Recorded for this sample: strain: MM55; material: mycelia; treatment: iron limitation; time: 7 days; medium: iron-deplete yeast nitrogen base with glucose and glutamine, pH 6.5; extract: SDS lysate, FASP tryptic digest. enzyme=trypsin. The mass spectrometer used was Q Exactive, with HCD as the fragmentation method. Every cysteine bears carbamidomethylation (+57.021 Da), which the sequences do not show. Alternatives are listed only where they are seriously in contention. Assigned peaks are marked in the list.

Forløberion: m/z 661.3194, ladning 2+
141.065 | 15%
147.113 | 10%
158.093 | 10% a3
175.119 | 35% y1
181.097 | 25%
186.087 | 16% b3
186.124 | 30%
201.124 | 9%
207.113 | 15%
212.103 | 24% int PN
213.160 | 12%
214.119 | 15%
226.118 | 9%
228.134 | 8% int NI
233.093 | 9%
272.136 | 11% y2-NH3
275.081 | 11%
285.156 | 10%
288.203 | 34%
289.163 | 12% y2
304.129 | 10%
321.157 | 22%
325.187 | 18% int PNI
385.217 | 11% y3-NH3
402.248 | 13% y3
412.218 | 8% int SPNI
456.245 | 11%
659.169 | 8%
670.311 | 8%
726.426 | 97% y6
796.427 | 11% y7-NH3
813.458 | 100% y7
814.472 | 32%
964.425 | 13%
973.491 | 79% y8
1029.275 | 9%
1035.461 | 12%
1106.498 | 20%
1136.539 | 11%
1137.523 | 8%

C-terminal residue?
R, that is, arginine.

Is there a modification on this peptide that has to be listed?
No modification to report.

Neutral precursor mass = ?
Evaluating 2 × (m/z − 1.00728) gives 1320.624 Da.

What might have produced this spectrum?
GGAYCSPNILNR (confidence 0.99)

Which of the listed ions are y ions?
y1, y2, y3, y6, y7 and y8.

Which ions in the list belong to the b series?
b3.

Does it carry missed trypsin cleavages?
No site was missed.

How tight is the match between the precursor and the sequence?
The theoretical value, m/z 661.3195, yields a relative error of -0.2 ppm.